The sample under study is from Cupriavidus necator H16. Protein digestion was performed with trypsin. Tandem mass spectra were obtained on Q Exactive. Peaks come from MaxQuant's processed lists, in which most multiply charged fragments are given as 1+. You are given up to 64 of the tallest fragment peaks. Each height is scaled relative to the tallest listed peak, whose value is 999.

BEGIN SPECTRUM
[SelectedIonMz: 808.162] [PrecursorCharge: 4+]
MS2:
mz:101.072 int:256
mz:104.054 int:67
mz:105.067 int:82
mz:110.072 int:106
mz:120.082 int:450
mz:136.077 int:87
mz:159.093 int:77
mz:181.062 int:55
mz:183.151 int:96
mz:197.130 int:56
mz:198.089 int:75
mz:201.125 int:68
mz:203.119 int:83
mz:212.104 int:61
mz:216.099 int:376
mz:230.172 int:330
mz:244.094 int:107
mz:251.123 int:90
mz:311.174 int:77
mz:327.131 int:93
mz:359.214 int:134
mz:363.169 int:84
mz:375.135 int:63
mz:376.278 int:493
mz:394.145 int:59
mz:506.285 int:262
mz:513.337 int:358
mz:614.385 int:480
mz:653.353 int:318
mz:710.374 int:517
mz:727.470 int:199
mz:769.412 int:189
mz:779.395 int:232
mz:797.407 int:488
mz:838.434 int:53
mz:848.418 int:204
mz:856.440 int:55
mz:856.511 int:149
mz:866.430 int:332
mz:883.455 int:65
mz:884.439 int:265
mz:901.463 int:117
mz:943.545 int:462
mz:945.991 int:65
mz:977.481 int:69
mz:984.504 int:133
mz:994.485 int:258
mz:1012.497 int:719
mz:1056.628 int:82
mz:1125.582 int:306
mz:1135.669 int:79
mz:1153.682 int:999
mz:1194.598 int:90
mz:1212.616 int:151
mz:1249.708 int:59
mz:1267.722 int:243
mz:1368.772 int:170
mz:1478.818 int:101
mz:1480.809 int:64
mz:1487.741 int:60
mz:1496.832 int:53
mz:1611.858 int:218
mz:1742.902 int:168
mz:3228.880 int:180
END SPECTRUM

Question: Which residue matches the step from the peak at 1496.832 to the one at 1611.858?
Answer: Difference 115.026, in line with aspartate (D) (residue mass 115.027).

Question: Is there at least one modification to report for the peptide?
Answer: Yes (a TMT 6/10/11-plex tag on the N-terminus and a TMT 6/10/11-plex tag on K24).

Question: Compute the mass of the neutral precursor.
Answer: 3228.619 Da, from (m/z − 1.00728) × 4.

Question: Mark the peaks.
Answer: 101.07 -> imm. Q | 104.05 -> imm. M | 110.07 -> imm. H | 120.08 -> imm. F | 198.09 -> internal SQ-H2O | 201.13 -> internal LS | 212.10 -> internal NP | 216.10 -> internal SQ | 230.17 -> cleaved tag | 244.09 -> internal DQ | 359.21 -> b1 | 363.17 -> internal SQF | 375.14 -> internal MDQ | 376.28 -> y1 | 394.15 -> internal FMD | 506.29 -> b2 | 513.34 -> y2 | 614.39 -> y3 | 653.35 -> b3 | 710.37 -> b4 | 727.47 -> y4 | 769.41 -> a5 | 779.40 -> b5-H2O | 797.41 -> b5 | 856.44 -> a6 | 856.51 -> y5 | 866.43 -> b6-H2O | 884.44 -> b6 | 943.55 -> y6 | 984.50 -> a7 | 994.49 -> b7-H2O | 1012.50 -> b7 | 1056.63 -> y7 | 1125.58 -> b8 | 1135.67 -> y8-H2O | 1153.68 -> y8 | 1194.60 -> b9-H2O | 1212.62 -> b9 | 1249.71 -> y9-H2O | 1267.72 -> y9 | 1368.77 -> y10 | 1478.82 -> y11-H2O | 1487.74 -> b11 | 1496.83 -> y11 | 1611.86 -> y12 | 1742.90 -> y13

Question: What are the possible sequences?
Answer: [TMT6plex]-EFFGSSQLSQFMDQTNPLSEITHK[TMT6plex] - firm, 99%

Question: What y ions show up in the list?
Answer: y1, y2, y3, y4, y5, y6, y7, y8, y9, y10, y11, y12 and y13.

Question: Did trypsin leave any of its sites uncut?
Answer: There are none.

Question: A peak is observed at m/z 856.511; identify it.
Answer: It is y5 at m/z 856.511: the last 5 residues (EITHK), charge 1+.